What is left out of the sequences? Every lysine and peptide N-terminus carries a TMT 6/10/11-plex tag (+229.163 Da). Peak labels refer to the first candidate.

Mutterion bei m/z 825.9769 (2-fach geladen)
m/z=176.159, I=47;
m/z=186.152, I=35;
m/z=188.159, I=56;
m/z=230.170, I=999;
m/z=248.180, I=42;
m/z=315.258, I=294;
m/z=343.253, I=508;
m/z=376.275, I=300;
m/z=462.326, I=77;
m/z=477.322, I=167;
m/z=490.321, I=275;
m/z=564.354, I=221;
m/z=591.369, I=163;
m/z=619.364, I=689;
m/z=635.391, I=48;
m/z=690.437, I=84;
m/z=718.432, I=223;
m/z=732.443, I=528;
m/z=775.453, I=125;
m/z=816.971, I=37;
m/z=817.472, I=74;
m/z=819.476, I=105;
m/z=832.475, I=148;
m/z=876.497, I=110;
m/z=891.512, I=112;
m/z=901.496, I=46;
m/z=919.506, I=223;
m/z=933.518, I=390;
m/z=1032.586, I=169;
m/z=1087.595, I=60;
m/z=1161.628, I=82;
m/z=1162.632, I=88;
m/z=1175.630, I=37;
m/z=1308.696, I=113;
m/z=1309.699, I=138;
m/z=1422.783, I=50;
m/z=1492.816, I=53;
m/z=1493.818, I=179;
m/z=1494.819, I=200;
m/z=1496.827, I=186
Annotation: y1 (376.275); y2 (477.322); y3 (564.354); y4 (635.391); y5 (732.443); y6 (819.476); y7 (876.497); y8 (933.518); y9 (1032.586); y10 (1161.628); y11 (1308.696); b1 (343.253); b2 (490.321); b3 (619.364); b4 (718.432); b5 (775.453); b6 (832.475); b7 (919.506); b9 (1087.595); b7-H2O (901.496); a1 (315.258); a2 (462.326); a3 (591.369); a4 (690.437); a7 (891.512); prec-H2O^2+ (816.971); whole tag (230.170); y10 isotope (1162.632); y11 isotope (1309.699)
Peptide call: LFEVGGSPASTK
Probability: 99%
Formula: C69[13C]8H125N15[15N]2O22 | Calculated mass: 1649.9394 Da | Precursor mass error: -0.1 ppm | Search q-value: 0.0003 | Protein: Serine/threonine-protein phosphatase 2B catalytic subunit 2 (Pp2B-14D, Q27889) | Protein positions: 167-178 | Organism: Drosophila melanogaster | Measured neutral mass: 1649.939 Da | Order not shown by the fragments: none

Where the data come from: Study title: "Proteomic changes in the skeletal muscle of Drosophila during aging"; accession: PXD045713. Species: Drosophila melanogaster. Sample details: run type: fraction series; strain: w1118; material: thorax (skeletal muscle), male; mixed conditions: age 1 week and 8 weeks; fraction: 3. The enzyme used for digestion was trypsin. Precursors were fragmented using HCD; instrument: Orbitrap Fusion.